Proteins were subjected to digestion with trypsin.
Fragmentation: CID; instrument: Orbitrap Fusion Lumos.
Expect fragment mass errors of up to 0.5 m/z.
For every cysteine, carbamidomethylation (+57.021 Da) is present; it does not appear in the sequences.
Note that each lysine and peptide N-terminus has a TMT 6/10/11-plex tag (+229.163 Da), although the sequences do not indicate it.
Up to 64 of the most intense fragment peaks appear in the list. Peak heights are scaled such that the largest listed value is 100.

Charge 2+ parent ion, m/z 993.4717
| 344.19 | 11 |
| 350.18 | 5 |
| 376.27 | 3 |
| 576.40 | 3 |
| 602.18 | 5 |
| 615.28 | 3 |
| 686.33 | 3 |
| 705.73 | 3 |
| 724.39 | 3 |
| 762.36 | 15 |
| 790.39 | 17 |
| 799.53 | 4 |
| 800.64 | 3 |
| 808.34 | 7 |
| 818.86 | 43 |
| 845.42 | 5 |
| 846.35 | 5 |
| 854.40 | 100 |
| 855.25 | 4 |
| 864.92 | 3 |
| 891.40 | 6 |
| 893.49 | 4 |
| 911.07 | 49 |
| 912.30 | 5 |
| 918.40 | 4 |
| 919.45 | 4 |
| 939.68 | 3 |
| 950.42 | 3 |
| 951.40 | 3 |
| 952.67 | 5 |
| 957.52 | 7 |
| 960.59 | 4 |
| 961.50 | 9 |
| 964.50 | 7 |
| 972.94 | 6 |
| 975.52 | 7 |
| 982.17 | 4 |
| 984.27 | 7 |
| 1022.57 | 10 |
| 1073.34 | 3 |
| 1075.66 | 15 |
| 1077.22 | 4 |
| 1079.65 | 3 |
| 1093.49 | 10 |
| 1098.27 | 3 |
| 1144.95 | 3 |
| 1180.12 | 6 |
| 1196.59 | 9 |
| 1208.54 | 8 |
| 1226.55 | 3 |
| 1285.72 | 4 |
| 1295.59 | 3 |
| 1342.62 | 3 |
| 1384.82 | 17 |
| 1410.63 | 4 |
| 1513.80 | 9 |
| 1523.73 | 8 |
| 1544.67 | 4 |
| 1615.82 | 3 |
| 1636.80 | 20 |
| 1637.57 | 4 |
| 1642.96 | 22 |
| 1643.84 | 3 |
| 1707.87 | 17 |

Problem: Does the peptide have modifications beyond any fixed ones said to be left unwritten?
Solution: Yes, list oxidation on M16.

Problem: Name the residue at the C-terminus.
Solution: Methionine, written M.

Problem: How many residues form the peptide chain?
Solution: A total of 16 residues.

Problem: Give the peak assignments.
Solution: y3 = 350.18, y5 = 576.40, a5 = 762.36, b5 = 790.39, b6 = 891.40, y8 = 893.49, y9 = 964.50, b7 = 1022.57, b8-H2O = 1075.66, b8 = 1093.49, y11 = 1196.59, b9 = 1208.54, b10 = 1295.59, b12 = 1523.73, b13 = 1636.80, b14 = 1707.87

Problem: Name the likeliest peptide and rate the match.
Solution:
- ADCTITMADSDLLALM[+15.9949] (0.99)

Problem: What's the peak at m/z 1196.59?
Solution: Ion y11 is the peak at m/z 1196.59: the last 11 residues (TMADSDLLALM), charge 1+.

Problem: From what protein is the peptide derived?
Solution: Sterol carrier protein 2 (Scp2, P11915), residues 493 to 508 (shared; other genes: 1).

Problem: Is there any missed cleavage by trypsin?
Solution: No site was missed.